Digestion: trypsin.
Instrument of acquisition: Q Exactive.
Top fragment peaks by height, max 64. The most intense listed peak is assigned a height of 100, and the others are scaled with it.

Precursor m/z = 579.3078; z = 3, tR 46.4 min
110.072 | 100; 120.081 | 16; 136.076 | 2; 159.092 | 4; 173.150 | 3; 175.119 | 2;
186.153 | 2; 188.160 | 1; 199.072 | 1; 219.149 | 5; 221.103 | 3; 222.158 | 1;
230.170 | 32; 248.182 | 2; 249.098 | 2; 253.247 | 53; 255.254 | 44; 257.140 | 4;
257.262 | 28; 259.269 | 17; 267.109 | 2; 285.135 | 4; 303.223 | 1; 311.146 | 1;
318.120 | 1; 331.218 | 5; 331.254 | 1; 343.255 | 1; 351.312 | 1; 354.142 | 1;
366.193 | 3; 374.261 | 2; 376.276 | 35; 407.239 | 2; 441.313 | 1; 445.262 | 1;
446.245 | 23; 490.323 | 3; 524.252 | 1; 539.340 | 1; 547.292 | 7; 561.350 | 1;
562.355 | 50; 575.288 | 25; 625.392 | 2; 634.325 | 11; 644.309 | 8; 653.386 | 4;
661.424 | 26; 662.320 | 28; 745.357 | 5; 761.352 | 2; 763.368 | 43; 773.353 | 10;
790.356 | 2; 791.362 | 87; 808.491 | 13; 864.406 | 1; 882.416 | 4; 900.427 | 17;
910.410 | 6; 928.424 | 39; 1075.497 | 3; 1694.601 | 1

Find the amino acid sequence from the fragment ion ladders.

The neutral mass of the precursor (m/z 579.3078, 3+) is 1734.902 Da.

The y ions, taken from the C-terminus, build up from water plus a proton (19.018):
y1 376.276: +357.258 = K(+229.16)
y2 562.355: +186.079 = W
y3 661.424: +99.069 = V
y4 808.491: +147.067 = F
The last y ion falls 927.42 short of MH+, which corresponds to a gap, left open

We read the b series from the N-terminus, starting from a proton (1.007):
b1 331.218: +330.211 = T with the terminal +229.16
b2 446.245: +115.027 = D
b3 575.288: +129.043 = E
b4 662.320: +87.032 = S
b5 791.362: +129.042 = E
b6 928.424: +137.062 = H
b7 1075.497: +147.073 = F
Remainder from the last b ion to MH+ minus water: 642.40 = a gap, left open

Match: (+229.16)-TDESEHFVWK(+229.16), calculated mass 1734.898 Da.

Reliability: 99%
Explained peaks: 376.276 y(1), 562.355 y(2), 661.424 y(3), 808.491 y(4), 331.218 b(1), 446.245 b(2), 575.288 b(3), 662.320 b(4), 791.362 b(5), 928.424 b(6), 1075.497 b(7), 644.309 b(4)-H2O, 773.353 b(5)-H2O, 910.410 b(6)-H2O, 303.223 a(1), 547.292 a(3), 634.325 a(4), 763.368 a(5), 900.427 a(6), 249.098 int EH-H2O, 257.140 int HF-CO, 267.109 int EH, 285.135 int HF, 354.142 int SEH, 110.072 H immonium, 120.081 F immonium, 159.092 W immonium, 230.170 intact tag